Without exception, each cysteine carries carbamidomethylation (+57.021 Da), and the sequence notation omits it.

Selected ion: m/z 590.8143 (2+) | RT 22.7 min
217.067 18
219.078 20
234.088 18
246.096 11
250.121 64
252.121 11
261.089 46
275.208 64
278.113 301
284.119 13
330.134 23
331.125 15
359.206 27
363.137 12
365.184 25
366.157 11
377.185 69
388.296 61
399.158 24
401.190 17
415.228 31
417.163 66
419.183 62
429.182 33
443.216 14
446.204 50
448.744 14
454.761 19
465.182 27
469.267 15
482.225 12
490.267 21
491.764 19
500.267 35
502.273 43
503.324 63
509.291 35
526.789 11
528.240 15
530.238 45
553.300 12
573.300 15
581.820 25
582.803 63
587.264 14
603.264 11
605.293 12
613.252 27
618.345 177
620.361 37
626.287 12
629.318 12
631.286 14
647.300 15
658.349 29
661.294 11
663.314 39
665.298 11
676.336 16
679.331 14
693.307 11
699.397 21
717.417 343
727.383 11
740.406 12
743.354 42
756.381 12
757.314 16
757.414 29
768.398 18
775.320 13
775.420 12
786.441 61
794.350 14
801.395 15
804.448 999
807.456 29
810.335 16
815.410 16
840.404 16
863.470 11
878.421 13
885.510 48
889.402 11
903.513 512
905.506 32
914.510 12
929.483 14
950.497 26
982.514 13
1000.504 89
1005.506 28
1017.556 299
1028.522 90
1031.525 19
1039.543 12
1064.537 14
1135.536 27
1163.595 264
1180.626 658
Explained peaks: {"275.208": "y2 +KK", "388.296": "y3 +L", "503.324": "y4 +D", "618.345": "y5 +D", "717.417": "y6 +V", "359.206": "y6^2", "804.448": "y7 +S", "903.513": "y8 +V", "1017.556": "y9 +N", "509.291": "y9^2", "278.113": "b2 +YN", "377.185": "b3 +V", "699.397": "y6-18", "786.441": "y7-18", "885.510": "y8-18", "261.089": "b2-17", "446.204": "b4-18", "661.294": "b6-17", "775.320": "b7-18", "889.402": "b8-17", "250.121": "a2", "581.820": "precursor-18^2", "1180.626": "precursor", "417.163": "int(SVDD)", "443.216": "int(VDDL)"}
Best match: YNVSVDDLKK
Assignment confidence: firm
Mods: none
Chemical formula: C52H85N13O18
Calculated monoisotopic mass: 1179.6136 Da
Precursor mass error: +0.4 ppm
Cleavages seen: 8 of 9
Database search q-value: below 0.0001
Measured neutral mass: 1179.614 Da

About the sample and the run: Taxonomy: Flavobacterium johnsoniae. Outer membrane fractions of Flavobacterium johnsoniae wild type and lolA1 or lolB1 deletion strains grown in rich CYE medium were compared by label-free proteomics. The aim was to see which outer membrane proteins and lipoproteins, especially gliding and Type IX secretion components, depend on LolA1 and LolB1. Digestion enzyme: trypsin. Instrument | timsTOF Pro.